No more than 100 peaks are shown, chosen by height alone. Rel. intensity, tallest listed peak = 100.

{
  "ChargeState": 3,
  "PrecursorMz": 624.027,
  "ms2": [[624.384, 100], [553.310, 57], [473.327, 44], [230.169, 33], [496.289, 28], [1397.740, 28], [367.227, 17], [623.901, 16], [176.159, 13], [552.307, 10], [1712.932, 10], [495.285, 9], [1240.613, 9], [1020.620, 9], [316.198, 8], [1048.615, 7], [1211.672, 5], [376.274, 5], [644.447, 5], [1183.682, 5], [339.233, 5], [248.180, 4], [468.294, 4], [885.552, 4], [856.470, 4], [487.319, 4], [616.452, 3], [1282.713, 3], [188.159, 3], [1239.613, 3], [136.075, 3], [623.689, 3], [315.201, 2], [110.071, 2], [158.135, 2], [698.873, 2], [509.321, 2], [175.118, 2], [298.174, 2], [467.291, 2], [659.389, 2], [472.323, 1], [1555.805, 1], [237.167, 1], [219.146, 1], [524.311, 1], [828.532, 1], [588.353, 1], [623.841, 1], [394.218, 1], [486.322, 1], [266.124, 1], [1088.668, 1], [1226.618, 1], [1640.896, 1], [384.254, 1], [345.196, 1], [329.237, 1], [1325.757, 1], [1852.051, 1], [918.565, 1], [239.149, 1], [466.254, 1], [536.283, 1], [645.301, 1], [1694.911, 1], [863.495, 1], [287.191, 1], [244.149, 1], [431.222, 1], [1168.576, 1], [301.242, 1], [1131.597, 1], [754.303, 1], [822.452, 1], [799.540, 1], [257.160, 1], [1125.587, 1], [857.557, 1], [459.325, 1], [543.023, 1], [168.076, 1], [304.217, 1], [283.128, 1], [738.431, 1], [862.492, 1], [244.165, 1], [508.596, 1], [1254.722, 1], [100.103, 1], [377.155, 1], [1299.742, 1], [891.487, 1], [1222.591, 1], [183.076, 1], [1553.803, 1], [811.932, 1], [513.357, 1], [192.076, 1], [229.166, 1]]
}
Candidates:
* (+229.16)-GK(+229.16)PSGYYADPK(+229.16) (99%)
Molecular formula: C78[13C]12H139N16[15N]3O23; Calculated monoisotopic mass: 1869.0605 Da; Organism: Nematostella vectensis; Residues the ladder does not order: P3-S4
Explained peaks:
y2: 473.327
cleaved tag: 230.169
b9: 1397.740
a6: 1020.620
b6: 1048.615
b7: 1211.672
y1: 376.274
b2: 644.447
a7: 1183.682
b5: 885.552
a2: 616.452
b8: 1282.713
imm Y: 136.075
y4: 659.389
y2++: 237.167
b4: 828.532
y3: 588.353
y9: 1226.618
b1: 287.191
y5: 822.452
a5: 857.557
a8: 1254.722

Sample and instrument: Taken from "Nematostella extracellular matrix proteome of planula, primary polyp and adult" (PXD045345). Organism: Nematostella vectensis. Experimental condition: material: decellularized mesoglea (extracellular matrix). Protease used: trypsin. Instrument of acquisition: Q Exactive.